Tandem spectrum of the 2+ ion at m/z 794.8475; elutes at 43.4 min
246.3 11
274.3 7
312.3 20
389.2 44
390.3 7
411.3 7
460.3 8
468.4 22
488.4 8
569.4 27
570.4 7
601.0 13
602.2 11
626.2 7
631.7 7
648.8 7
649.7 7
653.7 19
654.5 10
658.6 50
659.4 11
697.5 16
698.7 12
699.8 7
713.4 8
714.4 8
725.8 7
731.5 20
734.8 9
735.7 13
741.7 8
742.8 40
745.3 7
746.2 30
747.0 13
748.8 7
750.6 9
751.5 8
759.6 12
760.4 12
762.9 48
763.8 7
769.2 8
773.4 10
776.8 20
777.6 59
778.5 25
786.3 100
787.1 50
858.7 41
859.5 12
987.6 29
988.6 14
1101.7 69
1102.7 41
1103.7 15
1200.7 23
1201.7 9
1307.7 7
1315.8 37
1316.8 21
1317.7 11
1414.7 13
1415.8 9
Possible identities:
1. C(+71.04)VDVNEC(+57.02)ETGVHR | 70%
Neutral mass: 1587.680 Da
Peak labels: 786.3 [precursor-H2O²⁺] | 1101.7 [y9] | 658.6 [y11²⁺] | 389.2 [b3] | 858.7 [y7] | 1102.7 [y9+i] | 1315.8 [y11] | 987.6 [y8] | 569.4 [y5] | 1200.7 [y10] | 468.4 [y4] | 1316.8 [y11+i] | 731.5 [b6] | 312.3 [y2] | 988.6 [y8+i] | 1414.7 [b12 or y12] | 601.0 [y10²⁺] | 859.5 [y7+i] | 246.3 [a2] | 1201.7 [y10+i] | 713.4 [b6-H2O] | 488.4 [b4] | 460.3 [a4] | 274.3 [b2] | 411.3 [y3] | 570.4 [y5+i] | 390.3 [b3+i]

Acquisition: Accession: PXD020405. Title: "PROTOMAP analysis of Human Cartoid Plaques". The sample was obtained from Homo sapiens. The study compares the proteome of ruptured (ulcerated) regions of human carotid atherosclerotic plaques with stable plaque tissue from the same specimens, using the PROTOMAP approach. Sample conditions: material: carotid atherosclerotic plaque tissue; clinical group: carotid atherosclerosis; method: SDS-PAGE in-gel tryptic digest, label-free LC-MS/MS; fraction: gel band 2. Peptides were generated by digestion with trypsin. Frag. method: CID. Fragment tolerance: 0.5 m/z.